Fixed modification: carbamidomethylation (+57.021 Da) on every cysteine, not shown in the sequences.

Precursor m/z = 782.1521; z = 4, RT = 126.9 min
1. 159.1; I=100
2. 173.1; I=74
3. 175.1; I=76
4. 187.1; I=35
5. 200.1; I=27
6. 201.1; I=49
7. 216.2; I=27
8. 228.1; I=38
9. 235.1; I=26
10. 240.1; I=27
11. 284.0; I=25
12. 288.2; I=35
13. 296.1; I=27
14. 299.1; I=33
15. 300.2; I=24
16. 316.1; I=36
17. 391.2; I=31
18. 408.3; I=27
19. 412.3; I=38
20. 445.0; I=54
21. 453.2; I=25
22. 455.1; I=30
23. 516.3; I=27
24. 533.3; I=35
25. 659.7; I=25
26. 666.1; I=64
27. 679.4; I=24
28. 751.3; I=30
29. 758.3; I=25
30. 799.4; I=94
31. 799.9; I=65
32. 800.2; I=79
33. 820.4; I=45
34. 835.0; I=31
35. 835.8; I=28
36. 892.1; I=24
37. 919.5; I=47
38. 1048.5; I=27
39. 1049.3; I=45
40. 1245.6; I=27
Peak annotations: 175.1 [y(1) +R], 516.3 [y(9)^2], 799.4 [y(15)^2], 533.3 [y(15)^3], 835.0 [y(16)^2 +A], 228.1 [b(2) +LN], 758.3 [b(7)], 1245.6 [b(12)], 1048.5 [b(21)^2], 455.1 [b(4)-NH3], 200.1 [a(2)], 666.1 [y(12)^2 or y(19)^3], 751.3 [y(22)-H2O^3 or y(14)^2]
Match: LNEDGKTVAAMDVLAPGIGEIIGGSQREER
Confidence: highly likely
Chemical formula: C131H221N39O47S | Calculated monoisotopic mass: 3124.5823 Da | Precursor mass error: -1.0 ppm | Intensity explained: 33% | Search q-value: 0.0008 | Source protein: Asparagine--tRNA ligase (asnS, P58694) | Position in protein: 370-399 | Species: Escherichia coli | Precursor neutral mass: 3124.579 Da

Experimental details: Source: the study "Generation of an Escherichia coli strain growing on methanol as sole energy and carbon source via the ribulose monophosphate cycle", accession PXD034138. The origin of the sample is Escherichia coli. Cleavage enzyme: trypsin. The instrument in this experiment was Orbitrap Fusion Lumos. Expect fragment mass errors of up to 0.5 m/z.